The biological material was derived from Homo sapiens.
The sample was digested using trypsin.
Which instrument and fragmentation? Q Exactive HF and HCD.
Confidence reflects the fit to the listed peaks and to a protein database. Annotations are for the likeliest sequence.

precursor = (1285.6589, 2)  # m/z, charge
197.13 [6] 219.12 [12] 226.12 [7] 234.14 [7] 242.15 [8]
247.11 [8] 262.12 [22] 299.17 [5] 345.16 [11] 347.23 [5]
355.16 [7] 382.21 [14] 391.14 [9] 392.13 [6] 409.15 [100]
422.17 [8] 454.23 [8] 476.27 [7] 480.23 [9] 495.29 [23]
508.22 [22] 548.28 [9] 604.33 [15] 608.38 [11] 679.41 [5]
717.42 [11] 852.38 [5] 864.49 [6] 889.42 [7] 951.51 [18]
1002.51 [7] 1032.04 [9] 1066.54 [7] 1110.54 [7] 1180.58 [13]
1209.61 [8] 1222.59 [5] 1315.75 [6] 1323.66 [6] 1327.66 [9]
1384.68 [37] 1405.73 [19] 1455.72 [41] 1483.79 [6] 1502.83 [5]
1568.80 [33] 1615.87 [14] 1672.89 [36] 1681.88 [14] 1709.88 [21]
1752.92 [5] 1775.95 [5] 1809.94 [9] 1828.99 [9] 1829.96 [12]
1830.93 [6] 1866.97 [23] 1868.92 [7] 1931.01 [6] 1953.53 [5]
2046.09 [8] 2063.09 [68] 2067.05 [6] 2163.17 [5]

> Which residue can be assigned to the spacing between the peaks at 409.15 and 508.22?
Gap 99.07: valine (V), residue mass 99.07.

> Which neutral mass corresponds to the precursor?
Taking the proton mass 1.00728 off the m/z and then multiplying by 2 gives 2569.303 Da.

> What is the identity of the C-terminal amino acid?
Residue: lysine (K).

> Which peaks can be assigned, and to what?
234.14 is y2 +SK | 347.23 is y3 +I | 476.27 is y4 +E | 604.33 is y5 +Q | 717.42 is y6 +I | 864.49 is y7 +F | 951.51 is y8 +S | 1066.54 is y9 +D | 1180.58 is y10 +N | 1327.66 is y11 +F | 1384.68 is y12 +G | 1455.72 is y13 +A | 1568.80 is y14 +I | 1681.88 is y15 +I | 1752.92 is y16 +A | 1809.94 is y17 +G | 1866.97 is y18 +G | 2063.09 is y20 +PV | 1032.04 is y20^2 | 262.12 is b2 +NF | 409.15 is b3 +M(+15.99) | 508.22 is b4 +V | 889.42 is b9 | 1002.51 is b10 +I | 345.16 is b3-CH4SO | 391.14 is b3-H2O | 392.13 is b3-NH3 | 480.23 is a4 | 197.13 is internal VP | 219.12 is internal M(+15.99)V-CO | 242.15 is internal IQ | 247.11 is internal M(+15.99)V | 299.17 is internal GGAI | 382.21 is internal PVGGA | 495.29 is internal PVGGAI

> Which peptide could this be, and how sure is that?
* NFM(+15.99)VPVGGAIIAGFNDSFIQEISK | firm, 99%

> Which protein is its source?
O-phosphoseryl-tRNA(Sec) selenium transferase (SEPSECS, Q9HD40), residues 285 to 308.